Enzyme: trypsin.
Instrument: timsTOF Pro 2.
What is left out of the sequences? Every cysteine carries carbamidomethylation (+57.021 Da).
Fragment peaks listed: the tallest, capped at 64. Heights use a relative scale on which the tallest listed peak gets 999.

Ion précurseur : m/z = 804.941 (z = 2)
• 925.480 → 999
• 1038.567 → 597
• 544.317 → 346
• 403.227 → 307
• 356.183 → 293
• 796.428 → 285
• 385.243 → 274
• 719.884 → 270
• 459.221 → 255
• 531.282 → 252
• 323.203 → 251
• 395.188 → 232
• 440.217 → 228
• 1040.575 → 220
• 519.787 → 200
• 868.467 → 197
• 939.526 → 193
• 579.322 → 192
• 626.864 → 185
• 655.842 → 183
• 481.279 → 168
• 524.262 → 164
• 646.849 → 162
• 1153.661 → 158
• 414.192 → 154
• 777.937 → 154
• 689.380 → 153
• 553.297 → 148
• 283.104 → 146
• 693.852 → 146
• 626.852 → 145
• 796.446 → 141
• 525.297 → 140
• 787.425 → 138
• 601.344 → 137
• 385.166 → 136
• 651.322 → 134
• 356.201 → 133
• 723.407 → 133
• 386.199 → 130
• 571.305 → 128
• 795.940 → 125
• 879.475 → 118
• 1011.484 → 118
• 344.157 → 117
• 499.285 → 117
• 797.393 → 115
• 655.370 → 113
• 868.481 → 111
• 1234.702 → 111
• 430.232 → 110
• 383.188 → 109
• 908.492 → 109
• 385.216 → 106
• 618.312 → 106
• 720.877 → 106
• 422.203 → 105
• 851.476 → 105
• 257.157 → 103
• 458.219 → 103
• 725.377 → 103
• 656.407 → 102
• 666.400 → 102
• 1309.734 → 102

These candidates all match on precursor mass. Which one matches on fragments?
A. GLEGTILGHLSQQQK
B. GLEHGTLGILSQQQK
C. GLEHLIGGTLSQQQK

A, namely GLEGTILGHLSQQQK. For the b and y ions, the match counts are 13 for A, 6 for B and 6 for C.

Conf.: 99%
Fragment ions:
403.227: y3 +QQK
531.282: y4 +Q
618.312: y5 +S
868.467: y7 +HL
925.480: y8 +G
1038.567: y9 +L
519.787: y9++
626.852: y11++ +TI
1309.734: y12 +G
655.370: y12++
719.884: y13++ +E
458.219: b5
571.305: b6 +I
385.216: y3-H2O
386.199: y3-NH3
1234.702: y11-H2O
646.849: y12-NH3++
440.217: b5-H2O
553.297: b6-H2O
723.407: b8-H2O
430.232: a5
795.940: precursor-H2O++
796.428: precursor-NH3++
344.157: int(SQQ)
385.243: int(GTIL)
796.446: precursor-H2O++ M+1